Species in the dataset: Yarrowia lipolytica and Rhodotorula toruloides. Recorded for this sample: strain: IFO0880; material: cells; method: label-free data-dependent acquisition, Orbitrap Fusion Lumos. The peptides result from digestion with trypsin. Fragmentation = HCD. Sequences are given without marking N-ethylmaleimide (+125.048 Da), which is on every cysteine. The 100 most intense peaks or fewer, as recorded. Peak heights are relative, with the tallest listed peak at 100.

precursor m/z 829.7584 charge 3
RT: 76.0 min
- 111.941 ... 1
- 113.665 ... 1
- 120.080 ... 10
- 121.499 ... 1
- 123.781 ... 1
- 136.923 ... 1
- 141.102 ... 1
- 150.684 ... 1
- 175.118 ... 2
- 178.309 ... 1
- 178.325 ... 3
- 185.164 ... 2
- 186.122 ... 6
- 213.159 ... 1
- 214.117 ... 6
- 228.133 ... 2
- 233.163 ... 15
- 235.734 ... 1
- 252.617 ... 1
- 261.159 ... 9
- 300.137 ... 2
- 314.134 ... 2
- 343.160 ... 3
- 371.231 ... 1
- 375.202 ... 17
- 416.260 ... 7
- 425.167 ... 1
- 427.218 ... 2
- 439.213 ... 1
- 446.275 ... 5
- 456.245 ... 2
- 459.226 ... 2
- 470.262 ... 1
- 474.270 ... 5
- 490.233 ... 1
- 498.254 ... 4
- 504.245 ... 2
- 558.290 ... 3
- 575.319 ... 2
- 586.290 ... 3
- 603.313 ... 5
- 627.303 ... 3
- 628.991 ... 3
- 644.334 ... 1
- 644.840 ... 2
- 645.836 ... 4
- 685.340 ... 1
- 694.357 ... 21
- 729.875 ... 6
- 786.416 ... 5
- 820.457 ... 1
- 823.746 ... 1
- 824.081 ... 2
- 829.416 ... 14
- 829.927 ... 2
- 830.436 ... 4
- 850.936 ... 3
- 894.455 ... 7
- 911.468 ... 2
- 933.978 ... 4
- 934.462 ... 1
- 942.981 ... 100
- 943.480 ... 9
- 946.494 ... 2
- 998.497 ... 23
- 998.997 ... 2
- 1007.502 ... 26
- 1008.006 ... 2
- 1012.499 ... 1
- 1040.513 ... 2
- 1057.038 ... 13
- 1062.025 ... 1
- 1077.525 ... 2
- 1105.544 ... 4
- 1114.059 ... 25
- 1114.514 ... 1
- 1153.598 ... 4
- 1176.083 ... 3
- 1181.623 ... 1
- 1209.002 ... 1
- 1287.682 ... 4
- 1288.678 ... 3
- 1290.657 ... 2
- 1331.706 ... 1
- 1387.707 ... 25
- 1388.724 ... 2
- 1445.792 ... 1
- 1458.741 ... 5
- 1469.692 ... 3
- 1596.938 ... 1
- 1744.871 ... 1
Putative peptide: FLNVEPSELAPHLEH[Oxidation]VQDAGLR
Probability correct: 0.70
Alternatives: other, 0.30
Fragment ions: imm F at 120.08, y1 at 175.12, int(NV-CO) at 186.12, int(NV) at 214.12, int(LN) at 228.13, a2 at 233.16, b2 at 261.16, int(EPS) at 314.13, int(NVE) at 343.16, b3 at 375.20, y4 at 416.26, int(PSEL) at 427.22, a4 at 446.28, int(LNVE) at 456.25, b4 at 474.27, int(PSELA) at 498.25, a5 at 575.32, b5-NH3 at 586.29, b5 at 603.31, y11++ at 645.84, y12++ at 694.36, y13++ at 729.88, y14++ at 786.42, precursor-H2O+++ at 823.75, precursor-NH3+++ at 824.08, y15++ at 850.94, y16++ at 894.46, y8 at 911.47, y17-H2O++ at 933.98, y17-NH3++ at 934.46, y17++ at 942.98, y17++ iso1 at 943.48, y18-H2O++ at 998.50, y18-H2O++ iso1 at 999.00, y18++ at 1007.50, y18++ iso1 at 1008.01, b9-NH3 at 1012.50, y9 at 1040.51, y19++ at 1057.04, y20-NH3++ at 1105.54, y20++ at 1114.06, y10 at 1153.60, y11 at 1290.66, y12 at 1387.71, y13 at 1458.74